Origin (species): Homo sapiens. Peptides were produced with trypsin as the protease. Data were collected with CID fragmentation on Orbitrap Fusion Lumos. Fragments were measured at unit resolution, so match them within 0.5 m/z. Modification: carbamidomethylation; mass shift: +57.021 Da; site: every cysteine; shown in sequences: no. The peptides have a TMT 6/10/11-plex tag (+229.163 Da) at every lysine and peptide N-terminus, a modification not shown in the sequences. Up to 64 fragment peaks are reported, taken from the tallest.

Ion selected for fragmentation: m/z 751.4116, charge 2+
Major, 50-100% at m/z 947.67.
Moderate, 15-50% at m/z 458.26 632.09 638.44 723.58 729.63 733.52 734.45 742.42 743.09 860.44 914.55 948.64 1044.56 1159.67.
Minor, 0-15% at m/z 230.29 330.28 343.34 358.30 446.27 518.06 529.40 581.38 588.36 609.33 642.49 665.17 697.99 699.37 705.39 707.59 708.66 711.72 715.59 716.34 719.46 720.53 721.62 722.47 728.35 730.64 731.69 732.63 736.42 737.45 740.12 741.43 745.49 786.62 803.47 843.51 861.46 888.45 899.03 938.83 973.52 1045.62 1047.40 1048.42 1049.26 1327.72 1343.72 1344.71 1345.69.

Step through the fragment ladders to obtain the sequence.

Precursor neutral mass is 1500.809 Da (m/z 751.4116, charge state 2+).

From the C-terminus, the y series, with water plus one proton (19.018) as its origin:
y? 588.36: +569.34 = an unassigned stretch
y? 716.34: +127.98 = a gap that fits Q, or A + G (order open)
y? 803.47: +87.13 = S
y? 860.44: +56.97 = G
y? 973.52: +113.08 = L/I
y? 1044.56: +71.04 = A
y? 1159.67: +115.11 = D
Delta (MH+ - last y): 342.15 = L/I with the terminal +229.16

b ions: N-terminus first, starting mass one proton (1.007):
b1 343.34: +342.33 = L/I with the terminal +229.16
b2 458.26: +114.92 = D
b3 529.40: +71.14 = A
b4 642.49: +113.09 = L/I
b6 786.62: +144.13 = a gap that fits G + S (order open)
b7 843.51: +56.89 = G
b8 914.55: +71.04 = A
b? 1327.72: +413.17 = an unassigned stretch
Going from the last b ion to the whole peptide (MH+ minus water): 156.09 = R

Sequence with mass gaps: LDALGSGA[413.17 Da]R. Each L may be isoleucine.

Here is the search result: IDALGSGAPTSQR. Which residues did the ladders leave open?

The gap of 413.17 is PTSQ, calculated 413.191.
The whole peptide comes to 1500.810 Da, against 1500.809 measured.

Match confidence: secure, 99%
Annotated peaks: prec-H2O++ = 742.42; y11 = 1044.56; b2 = 458.26; b8 = 914.55; y9 = 860.44; y12 = 1159.67; b4 = 642.49; b5 or y7-NH3 = 699.37; b7 = 843.51; b3 = 529.40; y7 = 716.34; y10 = 973.52; y8 = 803.47; b1 = 343.34; y9 isotope = 861.46; y5 = 588.36; y11 isotope = 1045.62; b12 = 1327.72; b6 = 786.62; y6++ = 330.28